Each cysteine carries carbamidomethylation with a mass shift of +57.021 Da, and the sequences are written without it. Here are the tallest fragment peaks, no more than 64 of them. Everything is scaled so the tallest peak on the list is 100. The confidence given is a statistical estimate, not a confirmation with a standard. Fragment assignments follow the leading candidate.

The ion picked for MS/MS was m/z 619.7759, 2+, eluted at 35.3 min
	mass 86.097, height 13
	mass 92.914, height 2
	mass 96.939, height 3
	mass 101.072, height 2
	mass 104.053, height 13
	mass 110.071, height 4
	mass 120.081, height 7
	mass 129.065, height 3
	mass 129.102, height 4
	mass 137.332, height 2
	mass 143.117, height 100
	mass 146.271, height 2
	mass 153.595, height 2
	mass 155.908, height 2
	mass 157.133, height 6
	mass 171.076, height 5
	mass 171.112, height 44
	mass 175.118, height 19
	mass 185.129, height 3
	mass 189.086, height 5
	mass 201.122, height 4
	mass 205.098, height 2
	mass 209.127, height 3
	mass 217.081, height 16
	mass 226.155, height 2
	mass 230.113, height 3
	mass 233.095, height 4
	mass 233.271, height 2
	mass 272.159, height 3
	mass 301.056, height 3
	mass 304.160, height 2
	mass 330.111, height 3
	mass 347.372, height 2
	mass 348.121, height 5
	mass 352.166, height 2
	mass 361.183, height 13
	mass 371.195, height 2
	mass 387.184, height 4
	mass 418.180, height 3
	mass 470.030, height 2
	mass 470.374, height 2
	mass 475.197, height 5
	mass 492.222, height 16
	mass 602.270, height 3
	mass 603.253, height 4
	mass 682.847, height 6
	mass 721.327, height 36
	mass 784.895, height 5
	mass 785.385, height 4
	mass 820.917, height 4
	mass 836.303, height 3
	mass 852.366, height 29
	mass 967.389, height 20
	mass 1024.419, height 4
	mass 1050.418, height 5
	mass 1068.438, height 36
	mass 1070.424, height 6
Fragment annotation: 143.117 [a2], 171.112 [b2], 721.327 [y6], 1068.438 [y9], 852.366 [y7], 967.389 [y8], 175.118 [y1], 217.081 [internal TD], 492.222 [y4], 104.053 [M immonium], 361.183 [y3], 189.086 [internal TD-CO], 475.197 [y4-NH3], 348.121 [internal TDM], 387.184 [b4], 603.253 [y5-NH3], 233.095 [internal MT], 201.122 [internal VT], 230.113 [internal TQ], 272.159 [b3], 330.111 [internal TDM-H2O], 602.270 [y5-H2O], 304.160 [y2], 101.072 [Q immonium], 205.098 [internal MT-CO]
Ranked matches:
- AVTDMTQMGER, 99%
Modifications: none
Precursor error: -4.7 ppm
Bond coverage: 8 of 10
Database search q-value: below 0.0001
From protein: Ribonuclease PH (rph, A0A0K2GCU8)
Protein positions: 107-117
Taxon: Nitrospira moscoviensis
Precursor neutral mass: 1237.537 Da

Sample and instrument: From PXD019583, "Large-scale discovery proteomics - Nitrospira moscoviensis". Organism: Nitrospira moscoviensis. Sample details: run type: fraction series; strain: M-1; genome: NZ_CP011801.1; material: cells; medium: NOB mineral salts medium with nitrite; setting: membrane bioreactor, steady state; extract: soluble protein fraction, high pH reversed-phase fractionated; fraction: high pH fraction 8. Peptides were produced with trypsin as the protease. Mass spectrometer: Q Exactive.